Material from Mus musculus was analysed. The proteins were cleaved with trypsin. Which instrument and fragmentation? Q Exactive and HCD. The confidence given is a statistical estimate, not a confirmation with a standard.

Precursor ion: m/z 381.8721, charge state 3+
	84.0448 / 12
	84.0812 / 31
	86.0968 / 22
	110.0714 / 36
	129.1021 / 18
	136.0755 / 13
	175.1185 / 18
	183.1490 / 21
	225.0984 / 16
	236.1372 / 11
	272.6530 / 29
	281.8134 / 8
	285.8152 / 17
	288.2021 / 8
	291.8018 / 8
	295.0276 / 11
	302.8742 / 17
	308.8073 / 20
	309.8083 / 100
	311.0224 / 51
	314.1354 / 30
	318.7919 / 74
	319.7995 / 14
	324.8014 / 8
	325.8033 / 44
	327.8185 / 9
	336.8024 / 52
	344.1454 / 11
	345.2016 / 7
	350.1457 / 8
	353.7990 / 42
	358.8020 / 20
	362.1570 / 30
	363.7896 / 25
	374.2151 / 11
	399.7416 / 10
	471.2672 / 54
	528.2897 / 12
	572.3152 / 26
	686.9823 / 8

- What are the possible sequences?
  HSHPLTPAQR
Chance of being right: 0.99

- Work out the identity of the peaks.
  * 84.0448 = imm(Q-17)
* 86.0968 = imm(L/I)
* 110.0714 = imm(H)
* 175.1185 = y(1)
* 225.0984 = b(2)
* 236.1372 = y(4)^2
* 344.1454 = b(3)-18
* 362.1570 = b(3)
* 374.2151 = y(3)
* 471.2672 = y(4)
* 572.3152 = y(5)

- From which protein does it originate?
  UDP-glucuronosyltransferase 3A2 (Ugt3a2, Q8JZZ0), residues 445 to 454.

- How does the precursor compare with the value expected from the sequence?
  Expected m/z 381.8721; deviation 0.0 ppm.

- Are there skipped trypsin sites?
  None present.

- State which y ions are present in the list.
  y1, y3, y4 and y5.